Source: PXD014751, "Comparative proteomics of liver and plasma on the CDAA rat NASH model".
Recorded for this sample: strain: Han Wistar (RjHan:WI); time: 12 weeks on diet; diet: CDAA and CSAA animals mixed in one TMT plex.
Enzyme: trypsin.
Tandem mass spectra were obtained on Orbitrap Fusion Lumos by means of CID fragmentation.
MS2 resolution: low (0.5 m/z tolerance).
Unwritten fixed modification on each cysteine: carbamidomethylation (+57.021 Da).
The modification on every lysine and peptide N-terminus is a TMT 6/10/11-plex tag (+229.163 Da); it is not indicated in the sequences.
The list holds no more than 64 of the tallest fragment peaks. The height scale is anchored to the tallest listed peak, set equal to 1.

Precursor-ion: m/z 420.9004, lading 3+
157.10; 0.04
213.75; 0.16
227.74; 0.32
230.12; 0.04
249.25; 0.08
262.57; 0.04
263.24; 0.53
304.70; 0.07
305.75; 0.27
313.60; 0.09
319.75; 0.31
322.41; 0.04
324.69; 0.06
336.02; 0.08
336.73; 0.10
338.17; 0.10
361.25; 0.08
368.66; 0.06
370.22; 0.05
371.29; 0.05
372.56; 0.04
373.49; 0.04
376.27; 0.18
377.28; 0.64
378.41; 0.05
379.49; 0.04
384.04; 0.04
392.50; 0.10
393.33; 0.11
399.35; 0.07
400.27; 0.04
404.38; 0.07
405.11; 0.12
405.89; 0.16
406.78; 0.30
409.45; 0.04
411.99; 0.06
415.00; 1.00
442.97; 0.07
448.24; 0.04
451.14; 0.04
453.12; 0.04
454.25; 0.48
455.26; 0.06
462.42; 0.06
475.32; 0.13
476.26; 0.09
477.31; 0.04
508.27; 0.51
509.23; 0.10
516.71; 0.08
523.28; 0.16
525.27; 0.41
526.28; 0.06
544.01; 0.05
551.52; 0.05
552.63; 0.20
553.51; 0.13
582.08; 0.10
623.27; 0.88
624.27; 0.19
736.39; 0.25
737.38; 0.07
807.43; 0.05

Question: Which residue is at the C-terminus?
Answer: R = arginine.

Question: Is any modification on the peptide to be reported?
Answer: No.

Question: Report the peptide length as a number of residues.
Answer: A total of 9 residues.

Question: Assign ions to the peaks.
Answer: y1-H2O (157.10) | b2++ (227.74) | b3++ (263.24) | b4++ (319.75) | y2 (338.17) | b5++ (377.28) | y7++ (404.38) | b6++ (405.89) | prec-H2O+++ (415.00) | b2 (454.25) | b2 isotope (455.26) | b7++ (462.42) | y4 (508.27) | y4 isotope (509.23) | b3 (525.27) | b3 isotope (526.28) | y5 (623.27) | y5 isotope (624.27) | y6 (736.39) | y6 isotope (737.38) | y7 (807.43)

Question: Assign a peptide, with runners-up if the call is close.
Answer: SHALDGLYR
Posterior probability: 99%

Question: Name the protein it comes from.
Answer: Mitochondrial dicarboxylate carrier (Slc25a10, O89035), residues 141 to 149.

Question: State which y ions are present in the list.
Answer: y2, y4, y5, y6 and y7.

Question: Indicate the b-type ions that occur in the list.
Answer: b2, b3, b4, b5, b6 and b7.